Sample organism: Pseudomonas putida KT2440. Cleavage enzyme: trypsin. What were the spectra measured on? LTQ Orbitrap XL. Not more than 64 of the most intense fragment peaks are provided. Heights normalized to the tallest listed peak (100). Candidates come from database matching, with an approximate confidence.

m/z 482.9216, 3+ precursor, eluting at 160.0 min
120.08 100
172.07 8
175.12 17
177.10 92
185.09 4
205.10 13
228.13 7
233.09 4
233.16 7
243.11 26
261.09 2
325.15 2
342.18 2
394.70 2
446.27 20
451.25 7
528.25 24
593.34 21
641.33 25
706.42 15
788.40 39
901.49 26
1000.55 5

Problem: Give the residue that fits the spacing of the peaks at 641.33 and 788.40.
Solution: Observed difference: 147.07. Matching residue: phenylalanine (F). Residue mass: 147.07.

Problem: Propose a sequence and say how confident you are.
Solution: GFNGAVLFITHDR
Confidence: very strong

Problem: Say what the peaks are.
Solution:
120.08: Imm-F
177.10: a2
788.40: y6
243.11: internal NGA
901.49: y7
641.33: y5
528.25: y4
175.12: y1
205.10: b2
172.07: internal NG
228.13: internal GAV
451.25: y7(2+)
1000.55: y8
342.18: internal NGAV
394.70: y6(2+)

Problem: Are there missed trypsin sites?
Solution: Missed cleavages: none.

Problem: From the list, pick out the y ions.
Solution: y1, y4, y5, y6, y7 and y8.

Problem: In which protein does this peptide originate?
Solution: ATP-binding protein Uup (uup, Q88L06), residues 198 to 210.

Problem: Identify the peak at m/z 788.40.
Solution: m/z 788.40 is identified as y6, representing the last 6 residues (FITHDR), charge 1+.